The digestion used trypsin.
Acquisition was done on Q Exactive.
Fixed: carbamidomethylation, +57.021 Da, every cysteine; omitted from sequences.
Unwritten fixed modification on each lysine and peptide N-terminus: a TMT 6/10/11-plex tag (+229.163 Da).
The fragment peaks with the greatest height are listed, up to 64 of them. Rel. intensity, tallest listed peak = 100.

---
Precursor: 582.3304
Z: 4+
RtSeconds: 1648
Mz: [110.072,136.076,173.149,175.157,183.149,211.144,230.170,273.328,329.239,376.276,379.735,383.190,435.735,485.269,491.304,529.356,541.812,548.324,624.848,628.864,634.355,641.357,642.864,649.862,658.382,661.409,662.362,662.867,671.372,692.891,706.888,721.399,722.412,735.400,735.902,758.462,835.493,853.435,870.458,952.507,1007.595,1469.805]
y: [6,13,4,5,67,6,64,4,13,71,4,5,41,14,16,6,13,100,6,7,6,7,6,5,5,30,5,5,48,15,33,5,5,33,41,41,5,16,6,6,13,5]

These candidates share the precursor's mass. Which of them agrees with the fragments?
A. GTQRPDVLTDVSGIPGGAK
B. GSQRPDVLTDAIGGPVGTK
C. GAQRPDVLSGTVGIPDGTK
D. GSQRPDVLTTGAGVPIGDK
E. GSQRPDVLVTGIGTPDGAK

D, namely GSQRPDVLTTGAGVPIGDK.

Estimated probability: 0.99
Ion assignments:
  376.276 y_1+
  491.304 y_2+
  548.324 y_3+
  661.409 y_4+
  758.462 y_5+
  379.735 y_5++
  658.382 b_4+
  870.458 b_6+
  435.735 b_6++
  485.269 b_7++
  541.812 b_8++
  642.864 b_10++
  671.372 b_11++
  706.888 b_12++
  1469.805 b_13+
  735.400 b_13++
  641.357 b_4-NH3+
  853.435 b_6-NH3+
  952.507 b_7-NH3+
  662.362 b_11-H2O++
  183.149 internal PI-CO
  211.144 internal PI
  383.190 internal PIGD
  230.170 cleaved tag
  662.867 b_11-H2O++ M+1
  735.902 b_13++ M+1